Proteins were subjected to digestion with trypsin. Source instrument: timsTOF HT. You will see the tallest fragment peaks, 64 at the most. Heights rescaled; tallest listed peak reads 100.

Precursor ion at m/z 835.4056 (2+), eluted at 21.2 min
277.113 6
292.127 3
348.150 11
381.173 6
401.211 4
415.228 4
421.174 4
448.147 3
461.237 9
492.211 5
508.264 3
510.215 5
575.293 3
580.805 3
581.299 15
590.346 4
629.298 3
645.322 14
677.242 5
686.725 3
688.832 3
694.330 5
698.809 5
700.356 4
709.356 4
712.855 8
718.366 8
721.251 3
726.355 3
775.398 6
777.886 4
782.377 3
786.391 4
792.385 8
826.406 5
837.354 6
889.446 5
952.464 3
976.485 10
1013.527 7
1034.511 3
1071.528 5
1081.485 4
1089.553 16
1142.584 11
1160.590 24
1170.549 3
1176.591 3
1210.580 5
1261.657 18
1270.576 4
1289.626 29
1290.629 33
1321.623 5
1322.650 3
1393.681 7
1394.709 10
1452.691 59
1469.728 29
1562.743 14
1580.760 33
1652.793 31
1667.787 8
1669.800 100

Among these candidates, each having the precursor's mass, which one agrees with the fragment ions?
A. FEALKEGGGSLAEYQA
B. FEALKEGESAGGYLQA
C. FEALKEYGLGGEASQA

Candidate A: FEALKEGGGSLAEYQA. In terms of matched b and y ions, the counts are 20 for A, 10 for B and 9 for C.

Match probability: 0.99
Peak annotations: 277.113 (b2); 292.127 (internal YQ); 348.150 (b3); 381.173 (y3); 461.237 (b4); 492.211 (y4-H2O); 510.215 (y4); 580.805 (b12^2+); 645.322 (b13^2+); 688.832 (y14-NH3^2+); 694.330 (y6); 700.356 (b6-H2O); 718.366 (b6); 775.398 (b7); 782.377 (b15-NH3^2+); 826.406 (parent-H2O^2+); 889.446 (b9); 976.485 (b10); 1071.528 (b11-H2O); 1081.485 (y11); 1089.553 (b11); 1142.584 (b12-H2O); 1160.590 (b12); 1289.626 (b13); 1290.629 (b13 isotope); 1322.650 (y13); 1393.681 (y14); 1452.691 (b14); 1562.743 (b15-H2O); 1580.760 (b15); 1669.800 (parent)